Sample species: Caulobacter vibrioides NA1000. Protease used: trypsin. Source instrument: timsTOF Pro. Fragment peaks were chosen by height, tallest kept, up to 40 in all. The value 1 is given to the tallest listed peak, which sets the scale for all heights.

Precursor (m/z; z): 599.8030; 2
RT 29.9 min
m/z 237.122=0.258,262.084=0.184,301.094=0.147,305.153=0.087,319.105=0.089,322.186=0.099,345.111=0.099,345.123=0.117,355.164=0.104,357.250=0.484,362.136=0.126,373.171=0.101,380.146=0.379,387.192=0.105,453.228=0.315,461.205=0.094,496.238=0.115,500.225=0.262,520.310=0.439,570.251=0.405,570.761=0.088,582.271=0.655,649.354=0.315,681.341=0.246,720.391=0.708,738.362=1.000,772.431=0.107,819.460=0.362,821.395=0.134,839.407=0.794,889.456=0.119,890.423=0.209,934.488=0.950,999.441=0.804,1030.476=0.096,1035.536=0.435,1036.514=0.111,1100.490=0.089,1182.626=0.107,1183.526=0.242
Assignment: YTDVAEYPLK
Estimated confidence: secure
Modifications: none; Elemental formula: C56H83N11O18; Monoisotopic mass: 1197.5918 Da; Error: -0.3 ppm; Intensity explained: 39%; Taxon: Caulobacter vibrioides; Observed mass: 1197.591 Da; Order not fixed by the main ion series: P8-K10
Peak labels: 237.122 [a2], 357.250 [y3], 362.136 [b3-H2O], 380.146 [b3], 461.205 [b4-H2O], 520.310 [y4], 649.354 [y5], 720.391 [y6], 819.460 [y7], 934.488 [y8], 1035.536 [y9]